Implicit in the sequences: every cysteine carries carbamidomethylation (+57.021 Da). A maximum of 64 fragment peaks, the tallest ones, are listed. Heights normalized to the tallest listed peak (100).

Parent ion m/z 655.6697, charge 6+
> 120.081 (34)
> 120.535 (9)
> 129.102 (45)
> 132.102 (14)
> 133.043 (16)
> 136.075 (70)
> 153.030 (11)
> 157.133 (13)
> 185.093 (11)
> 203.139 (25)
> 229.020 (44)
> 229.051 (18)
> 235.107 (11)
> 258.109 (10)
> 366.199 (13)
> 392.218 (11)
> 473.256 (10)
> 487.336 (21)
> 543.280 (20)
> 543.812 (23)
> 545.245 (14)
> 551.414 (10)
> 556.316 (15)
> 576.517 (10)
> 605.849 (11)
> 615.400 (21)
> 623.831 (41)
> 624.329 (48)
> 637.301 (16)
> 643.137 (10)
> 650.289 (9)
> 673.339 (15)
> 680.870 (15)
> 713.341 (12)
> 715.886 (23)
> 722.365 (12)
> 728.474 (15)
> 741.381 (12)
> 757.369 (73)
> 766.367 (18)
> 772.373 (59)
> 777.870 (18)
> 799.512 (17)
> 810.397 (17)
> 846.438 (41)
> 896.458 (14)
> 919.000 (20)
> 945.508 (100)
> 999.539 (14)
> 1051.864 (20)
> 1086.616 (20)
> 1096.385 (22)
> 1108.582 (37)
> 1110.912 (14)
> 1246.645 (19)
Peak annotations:
y1-H2O	129.102
immonium C(cam)	133.043
y4	487.336
b5	543.280
y10++	543.812
y5	615.400
y11++	623.831
b6-H2O	624.329
y13++	715.886
y6	728.474
b7	757.369
b22+++	772.373
y7	799.512
y10	1086.616
y11	1246.645
Best candidate: KLADDVDLEQVANETHGHVGADLAALCSEAALQAIRK
Estimated confidence: good
Mods: only the fixed ones | Formula: C166H274N50O58S | Error: -0.1 ppm | Bonds covered: 10 of 36 | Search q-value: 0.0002 | Organism: Homo sapiens | Precursor neutral mass: 3927.975 Da

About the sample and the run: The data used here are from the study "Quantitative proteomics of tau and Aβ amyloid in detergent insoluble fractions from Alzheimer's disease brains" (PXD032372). The sample was obtained from Homo sapiens. Experimental condition: material: frontal cortex; clinical group: Alzheimer's disease. enzyme=Lys-N. Acquisition details: instrument Orbitrap Eclipse, fragmentation HCD.